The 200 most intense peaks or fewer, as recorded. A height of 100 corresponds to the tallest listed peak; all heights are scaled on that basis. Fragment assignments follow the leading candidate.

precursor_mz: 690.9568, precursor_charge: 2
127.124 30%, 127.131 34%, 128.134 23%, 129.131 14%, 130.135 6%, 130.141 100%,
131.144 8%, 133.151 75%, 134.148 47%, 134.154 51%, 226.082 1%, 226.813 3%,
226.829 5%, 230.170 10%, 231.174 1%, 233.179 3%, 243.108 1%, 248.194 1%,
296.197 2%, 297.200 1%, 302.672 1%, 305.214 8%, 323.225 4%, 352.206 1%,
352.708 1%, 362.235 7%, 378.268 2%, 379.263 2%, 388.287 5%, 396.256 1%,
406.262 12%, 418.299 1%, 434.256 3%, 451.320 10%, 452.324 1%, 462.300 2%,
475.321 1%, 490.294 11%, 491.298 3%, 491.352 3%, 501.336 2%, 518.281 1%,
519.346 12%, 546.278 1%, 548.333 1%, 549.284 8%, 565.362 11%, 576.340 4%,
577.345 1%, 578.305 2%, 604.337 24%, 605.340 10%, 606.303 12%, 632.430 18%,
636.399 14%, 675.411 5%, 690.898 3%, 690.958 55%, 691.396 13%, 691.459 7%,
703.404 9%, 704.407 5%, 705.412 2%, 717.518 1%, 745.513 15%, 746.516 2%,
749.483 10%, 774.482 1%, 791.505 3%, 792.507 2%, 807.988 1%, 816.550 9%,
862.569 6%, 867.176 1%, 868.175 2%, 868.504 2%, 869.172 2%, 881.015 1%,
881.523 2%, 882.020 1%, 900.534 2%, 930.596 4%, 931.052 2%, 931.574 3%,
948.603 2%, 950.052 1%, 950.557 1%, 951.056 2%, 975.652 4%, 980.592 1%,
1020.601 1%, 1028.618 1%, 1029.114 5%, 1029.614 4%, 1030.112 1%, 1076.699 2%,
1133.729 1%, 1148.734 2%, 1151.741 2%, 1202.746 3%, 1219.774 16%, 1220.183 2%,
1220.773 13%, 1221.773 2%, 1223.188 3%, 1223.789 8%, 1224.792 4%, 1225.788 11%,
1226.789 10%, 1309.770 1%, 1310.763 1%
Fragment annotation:
451.320 → y1 +K[TMTpro]
565.362 → y2 +N
636.399 → y3 +A
749.483 → y4 +L
862.569 → y5 +L
975.652 → y6 +I
406.262 → b1 +[TMTpro]-T
519.346 → b2 +I
632.430 → b3 +L
745.513 → b4 +L
816.550 → b5 +A
930.596 → b6 +N
548.333 → y2-17
501.336 → b2-18
378.268 → a1
491.352 → a2
717.518 → a4
690.958 → precursor^2+
305.214 → tag ion
127.124 → reporter ion
127.131 → reporter ion
128.134 → reporter ion
129.131 → reporter ion
130.135 → reporter ion
130.141 → reporter ion
131.144 → reporter ion
133.151 → reporter ion
134.148 → reporter ion
134.154 → reporter ion
452.324 → y1 iso1
691.459 → precursor^2+ iso1
746.516 → b4 iso1
Best hit: [TMTpro]-TILLANK[TMTpro]
Confidence: 0.99
Formula: C51[13C]14H115N11[15N]4O16 | Error: -0.5 ppm | Share of listed intensity explained: 67% | Bonds covered: 6 of 6 | Residues the ladder does not order: none

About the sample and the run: For digestion, trypsin was used. For these measurements the instrument was Orbitrap Fusion Lumos.